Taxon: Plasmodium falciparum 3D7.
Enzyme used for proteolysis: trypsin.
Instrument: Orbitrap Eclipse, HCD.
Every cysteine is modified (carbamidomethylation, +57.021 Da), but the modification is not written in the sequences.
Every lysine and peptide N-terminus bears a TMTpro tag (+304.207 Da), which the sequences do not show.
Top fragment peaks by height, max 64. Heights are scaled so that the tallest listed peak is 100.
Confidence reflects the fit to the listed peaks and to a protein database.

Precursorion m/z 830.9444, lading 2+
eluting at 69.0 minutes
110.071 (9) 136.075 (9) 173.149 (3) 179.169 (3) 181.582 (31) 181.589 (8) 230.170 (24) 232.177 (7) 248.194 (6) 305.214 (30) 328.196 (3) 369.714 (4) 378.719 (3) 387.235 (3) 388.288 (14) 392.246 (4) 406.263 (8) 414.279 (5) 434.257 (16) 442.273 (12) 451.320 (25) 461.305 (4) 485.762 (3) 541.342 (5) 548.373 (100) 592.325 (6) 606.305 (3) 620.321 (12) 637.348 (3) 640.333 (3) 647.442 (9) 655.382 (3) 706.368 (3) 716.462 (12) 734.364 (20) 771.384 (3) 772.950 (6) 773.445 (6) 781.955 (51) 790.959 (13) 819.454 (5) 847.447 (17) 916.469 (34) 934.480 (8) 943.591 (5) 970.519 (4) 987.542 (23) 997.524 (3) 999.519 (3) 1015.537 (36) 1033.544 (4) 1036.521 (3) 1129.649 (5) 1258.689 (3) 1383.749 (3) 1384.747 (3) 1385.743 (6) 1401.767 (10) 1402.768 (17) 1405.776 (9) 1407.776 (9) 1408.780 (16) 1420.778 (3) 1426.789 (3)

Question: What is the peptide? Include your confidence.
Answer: EGENLS(ph)VPK, probability 99%

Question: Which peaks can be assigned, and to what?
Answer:
* 548.373 = y(2)
* 781.955 = parent-H3PO4++
* 1015.537 = b(7)-H3PO4
* 916.469 = b(6)-H3PO4
* 305.214 = whole tag
* 451.320 = y(1)
* 734.364 = b(4)
* 847.447 = b(5)
* 434.257 = b(1)
* 620.321 = b(3)
* 716.462 = y(4)-H3PO4
* 647.442 = y(3)
* 406.263 = a(1)
* 592.325 = a(3)
* 819.454 = a(5)
* 1129.649 = y(8)-H3PO4
* 943.591 = y(6)-H3PO4
* 706.368 = a(4)

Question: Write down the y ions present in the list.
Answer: y1, y2 and y3.

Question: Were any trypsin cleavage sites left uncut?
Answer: Missed sites: 0.

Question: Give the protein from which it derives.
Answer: SET domain protein, putative (PF3D7_0827800, Q8IBB0), residues 368 to 376.